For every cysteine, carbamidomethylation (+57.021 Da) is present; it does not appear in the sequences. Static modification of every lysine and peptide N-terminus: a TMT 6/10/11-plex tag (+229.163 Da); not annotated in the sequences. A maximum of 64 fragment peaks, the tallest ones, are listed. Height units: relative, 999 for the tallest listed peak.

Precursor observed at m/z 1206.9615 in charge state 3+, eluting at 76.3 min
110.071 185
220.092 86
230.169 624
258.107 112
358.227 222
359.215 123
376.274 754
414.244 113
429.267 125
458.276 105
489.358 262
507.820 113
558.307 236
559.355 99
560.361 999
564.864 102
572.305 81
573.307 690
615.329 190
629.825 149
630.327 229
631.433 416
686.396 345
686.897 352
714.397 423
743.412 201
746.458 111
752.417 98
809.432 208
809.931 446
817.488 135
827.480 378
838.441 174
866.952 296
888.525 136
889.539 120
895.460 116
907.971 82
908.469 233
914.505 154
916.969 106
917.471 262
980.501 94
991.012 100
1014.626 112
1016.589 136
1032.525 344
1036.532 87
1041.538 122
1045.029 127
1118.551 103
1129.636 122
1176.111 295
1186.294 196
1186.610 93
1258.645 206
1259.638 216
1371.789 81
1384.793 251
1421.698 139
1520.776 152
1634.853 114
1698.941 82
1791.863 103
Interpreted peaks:
| m/z | ion |
|---|---|
| 376.274 | y1+ |
| 489.358 | y2+ |
| 631.433 | y4+ |
| 746.458 | y5+ |
| 817.488 | y6+ |
| 888.525 | y7+ |
| 1016.589 | y8+ |
| 1384.793 | y12+ |
| 358.227 | b1+ |
| 429.267 | b2+ |
| 558.307 | b3+ |
| 615.329 | b4+ |
| 714.397 | b5+ |
| 827.480 | b6+ |
| 914.505 | b7+ |
| 1258.645 | b10+ |
| 1421.698 | b11+ |
| 1520.776 | b12+ |
| 1041.538 | y18-NH3++ |
| 686.396 | a5+ |
| 258.107 | int. AEG |
| 110.071 | imm(H) |
| 230.169 | whole tag |
| 1259.638 | b10+ 13C |
Possible sequences:
1) QAEGVLSSQEYVLSHTEM[Oxidation]PGTLQAADAAIK - 99%
Mods: oxidation on M18
Share of listed intensity explained: 44%
Backbone bonds with an ion: 18 of 29
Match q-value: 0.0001

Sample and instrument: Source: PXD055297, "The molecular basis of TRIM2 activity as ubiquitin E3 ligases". Species in the dataset: Homo sapiens and Mus musculus. Conditions of this sample: method: TMT isobaric labelling, high pH reversed-phase fractionation, nanoLC-MS/MS DDA; fraction: fraction 11. Proteolysis: trypsin. Dissociation method: HCD.